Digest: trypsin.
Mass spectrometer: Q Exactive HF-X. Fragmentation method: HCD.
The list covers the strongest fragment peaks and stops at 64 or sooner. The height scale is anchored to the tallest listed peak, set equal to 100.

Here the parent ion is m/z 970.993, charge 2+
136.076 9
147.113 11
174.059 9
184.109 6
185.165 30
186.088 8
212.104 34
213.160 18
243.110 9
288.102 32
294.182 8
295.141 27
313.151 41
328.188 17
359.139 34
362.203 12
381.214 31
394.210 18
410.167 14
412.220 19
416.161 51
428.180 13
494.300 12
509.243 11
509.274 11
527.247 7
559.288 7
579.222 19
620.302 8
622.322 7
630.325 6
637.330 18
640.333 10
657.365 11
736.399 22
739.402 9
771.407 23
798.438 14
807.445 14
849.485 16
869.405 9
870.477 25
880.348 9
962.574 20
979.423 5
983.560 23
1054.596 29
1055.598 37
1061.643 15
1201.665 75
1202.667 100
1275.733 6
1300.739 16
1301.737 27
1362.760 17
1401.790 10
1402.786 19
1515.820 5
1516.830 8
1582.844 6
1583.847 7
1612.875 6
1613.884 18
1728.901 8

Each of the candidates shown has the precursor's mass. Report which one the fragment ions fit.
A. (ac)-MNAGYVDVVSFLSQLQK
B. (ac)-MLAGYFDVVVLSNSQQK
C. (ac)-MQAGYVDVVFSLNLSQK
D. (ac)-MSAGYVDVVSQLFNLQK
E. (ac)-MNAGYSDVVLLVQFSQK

E
Counting the matched b and y ions gives 8 for A, 2 for B, 3 for C, 2 for D and 18 for E.

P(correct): 0.99
Interpreted peaks:
immonium Y 136.076
y1 147.113
b1 174.059
internal NAG 243.110
b2 288.102
b3 359.139
y3 362.203
b4 416.161
y4 509.274
b5 579.222
y5-NH3 620.302
y5 637.330
y6 736.399
y7 849.485
b8 880.348
y8 962.574
b9 979.423
y9 1061.643
y11 1275.733
y12 1362.760
y14 1582.844
y14+i 1583.847
Probable second peptide in the scan: VLDPNTVFALVNYISFK, 2+, precursor 970.53. Ions: b2 213.160, y2 294.182, b3 328.188, y3 381.214, y4 494.300, b6 640.333, y5 657.365, b7 739.402, y6 771.407, y7 870.477, y8 983.560, y9 1054.596, y10 1201.665, y11 1300.739, y13 1515.820, y14 1612.875